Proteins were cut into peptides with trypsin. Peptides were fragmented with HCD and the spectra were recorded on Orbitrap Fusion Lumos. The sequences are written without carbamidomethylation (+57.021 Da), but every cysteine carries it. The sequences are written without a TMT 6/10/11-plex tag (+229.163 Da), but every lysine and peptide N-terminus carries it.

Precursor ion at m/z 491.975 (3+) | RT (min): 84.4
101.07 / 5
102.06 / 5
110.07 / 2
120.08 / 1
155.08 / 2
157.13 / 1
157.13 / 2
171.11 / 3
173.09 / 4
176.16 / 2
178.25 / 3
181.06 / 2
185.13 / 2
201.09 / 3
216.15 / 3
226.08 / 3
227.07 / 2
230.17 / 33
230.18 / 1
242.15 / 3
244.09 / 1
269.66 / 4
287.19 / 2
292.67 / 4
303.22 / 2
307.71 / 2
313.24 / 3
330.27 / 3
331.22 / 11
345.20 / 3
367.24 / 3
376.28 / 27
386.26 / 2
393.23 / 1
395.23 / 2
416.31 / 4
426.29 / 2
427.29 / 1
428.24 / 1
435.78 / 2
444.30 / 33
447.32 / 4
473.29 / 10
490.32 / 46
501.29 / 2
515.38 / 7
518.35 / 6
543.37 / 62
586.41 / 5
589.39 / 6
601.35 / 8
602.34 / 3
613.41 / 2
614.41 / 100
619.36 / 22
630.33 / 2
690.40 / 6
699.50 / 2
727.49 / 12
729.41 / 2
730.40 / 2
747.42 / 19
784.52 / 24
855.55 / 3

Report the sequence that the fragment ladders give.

The precursor appears at m/z 491.975 with charge 3+; its neutral mass is 1472.903 Da.

Reading from the C-terminal end, the y series starts at water plus a proton (19.018):
y1 376.28: +357.26 = K(+229.16)
y2 490.32: +114.04 = N
y3 619.36: +129.04 = E
y4 690.40: +71.04 = A
y5 747.42: +57.02 = G
Difference between MH+ and the last y ion: 726.49 = an unassigned stretch

b series, read from the N-terminus, beginning at a proton (1.007):
b1 331.22: +330.21 = T with the terminal +229.16
b2 444.30: +113.08 = L/I
b3 543.37: +99.07 = V
b4 614.41: +71.04 = A
b5 727.49: +113.08 = L/I
b6 784.52: +57.03 = G
b7 855.55: +71.03 = A
Subtracting water and the last b ion from MH+: 600.35 = an unassigned stretch

This spectrum was matched to TLVALGAENK, which has a computed mass of 1472.897 Da. The steps do not tell L from I, so the letters chosen there are not shown by the ladders.

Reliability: 99%
Fragment annotation:
* 614.41 = b4
* 543.37 = b3
* 490.32 = y2
* 444.30 = b2
* 230.17 = cleaved tag
* 376.28 = y1
* 784.52 = b6
* 619.36 = y3
* 747.42 = y5
* 727.49 = b5
* 331.22 = b1
* 473.29 = y2-NH3
* 601.35 = y3-H2O
* 515.38 = a3
* 690.40 = y4
* 102.06 = immonium E
* 586.41 = a4
* 173.09 = internal AE-CO
* 416.31 = a2
* 171.11 = internal VA
* 201.09 = internal AE
* 242.15 = internal ALG
* 855.55 = b7
* 226.08 = internal EN-H2O
* 602.34 = y3-NH3
* 730.40 = y5-NH3
* 185.13 = internal AL
* 729.41 = y5-H2O
* 426.29 = b2-H2O
* 303.22 = a1
* 699.50 = a5
* 157.13 = internal AL-CO
* 244.09 = internal EN